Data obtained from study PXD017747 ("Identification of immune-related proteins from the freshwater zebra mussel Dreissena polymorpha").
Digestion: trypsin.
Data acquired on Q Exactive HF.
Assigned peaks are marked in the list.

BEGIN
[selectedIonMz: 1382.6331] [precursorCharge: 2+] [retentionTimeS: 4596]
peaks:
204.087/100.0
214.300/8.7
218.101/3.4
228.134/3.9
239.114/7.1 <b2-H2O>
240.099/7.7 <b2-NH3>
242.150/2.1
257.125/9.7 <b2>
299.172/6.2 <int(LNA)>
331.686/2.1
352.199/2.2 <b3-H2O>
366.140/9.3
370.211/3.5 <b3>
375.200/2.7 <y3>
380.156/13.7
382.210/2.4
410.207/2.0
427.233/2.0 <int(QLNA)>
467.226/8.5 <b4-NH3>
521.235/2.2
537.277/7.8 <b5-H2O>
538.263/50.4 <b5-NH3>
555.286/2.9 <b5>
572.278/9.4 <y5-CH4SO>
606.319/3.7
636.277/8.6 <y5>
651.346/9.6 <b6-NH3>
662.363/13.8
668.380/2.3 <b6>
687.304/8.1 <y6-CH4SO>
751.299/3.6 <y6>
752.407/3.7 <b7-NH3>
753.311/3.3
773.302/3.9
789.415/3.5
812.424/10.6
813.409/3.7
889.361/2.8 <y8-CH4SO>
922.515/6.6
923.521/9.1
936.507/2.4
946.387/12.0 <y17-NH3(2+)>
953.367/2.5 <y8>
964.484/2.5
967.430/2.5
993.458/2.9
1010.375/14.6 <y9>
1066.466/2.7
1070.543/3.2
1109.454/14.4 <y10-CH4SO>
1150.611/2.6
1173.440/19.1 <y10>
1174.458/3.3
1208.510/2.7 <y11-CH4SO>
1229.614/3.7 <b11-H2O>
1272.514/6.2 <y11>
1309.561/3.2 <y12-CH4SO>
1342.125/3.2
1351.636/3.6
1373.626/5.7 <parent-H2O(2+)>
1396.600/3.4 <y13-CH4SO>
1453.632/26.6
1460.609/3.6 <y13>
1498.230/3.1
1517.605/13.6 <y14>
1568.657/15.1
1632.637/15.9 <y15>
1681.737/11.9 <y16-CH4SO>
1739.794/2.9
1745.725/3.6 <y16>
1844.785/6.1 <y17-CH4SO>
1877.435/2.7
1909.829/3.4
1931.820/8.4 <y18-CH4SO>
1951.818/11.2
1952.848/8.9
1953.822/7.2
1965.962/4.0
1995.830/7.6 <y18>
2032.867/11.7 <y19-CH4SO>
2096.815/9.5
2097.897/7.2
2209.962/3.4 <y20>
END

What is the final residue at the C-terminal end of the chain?
Residue: arginine (R).

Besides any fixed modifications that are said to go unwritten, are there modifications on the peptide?
Yes. Reportable: oxidation on M22.

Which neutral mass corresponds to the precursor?
2763.252 Da, found by subtracting 1.00728 from the m/z and multiplying the difference by 2.

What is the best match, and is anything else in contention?
QQLNALTSYIDGSTVYGSDDNM(ox)AER
Assignment confidence: 90%

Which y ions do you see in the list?
y3, y5, y6, y8, y9, y10, y11, y13, y14, y15, y16, y18 and y20.